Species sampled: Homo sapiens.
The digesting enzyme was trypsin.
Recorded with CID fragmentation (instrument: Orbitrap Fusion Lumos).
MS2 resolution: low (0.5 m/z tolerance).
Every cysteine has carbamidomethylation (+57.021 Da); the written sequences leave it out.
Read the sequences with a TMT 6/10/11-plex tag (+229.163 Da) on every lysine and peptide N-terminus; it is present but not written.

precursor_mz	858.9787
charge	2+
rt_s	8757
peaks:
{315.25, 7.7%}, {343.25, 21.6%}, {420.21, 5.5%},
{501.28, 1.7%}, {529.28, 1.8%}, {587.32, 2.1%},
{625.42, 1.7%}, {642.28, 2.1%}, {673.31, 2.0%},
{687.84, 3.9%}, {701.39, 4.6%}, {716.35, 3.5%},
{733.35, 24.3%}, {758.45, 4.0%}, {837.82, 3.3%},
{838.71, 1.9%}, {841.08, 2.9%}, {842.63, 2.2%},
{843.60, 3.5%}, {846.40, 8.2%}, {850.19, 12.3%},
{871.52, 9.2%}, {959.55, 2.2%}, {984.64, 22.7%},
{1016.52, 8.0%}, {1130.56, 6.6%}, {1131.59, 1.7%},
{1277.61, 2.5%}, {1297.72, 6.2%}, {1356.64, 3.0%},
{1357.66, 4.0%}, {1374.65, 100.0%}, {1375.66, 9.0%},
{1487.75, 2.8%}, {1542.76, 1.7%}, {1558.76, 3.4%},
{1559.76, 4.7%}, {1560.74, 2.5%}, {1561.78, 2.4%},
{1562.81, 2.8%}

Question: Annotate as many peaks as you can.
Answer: 1374.65 y13+ | 733.35 y7+ | 984.64 b7+ | 343.25 b1+ | 850.19 parent-H2O++ | 871.52 b6+ | 1375.66 y13+ isotope | 846.40 y8+ | 1016.52 y10+ | 1130.56 y11+ | 1297.72 b10+ | 420.21 y4+ | 701.39 b4+ | 758.45 b5+ | 1357.66 y13-NH3+ | 687.84 y13++ | 843.60 a6+ | 716.35 y7-NH3+ | 1356.64 y13-H2O+ | 1277.61 y12+ | 959.55 y9+ | 587.32 b3+ | 673.31 a4+ | 1542.76 b13+ | 1131.59 y11+ isotope

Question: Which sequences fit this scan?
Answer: LPFNGIIPSESASR (99%)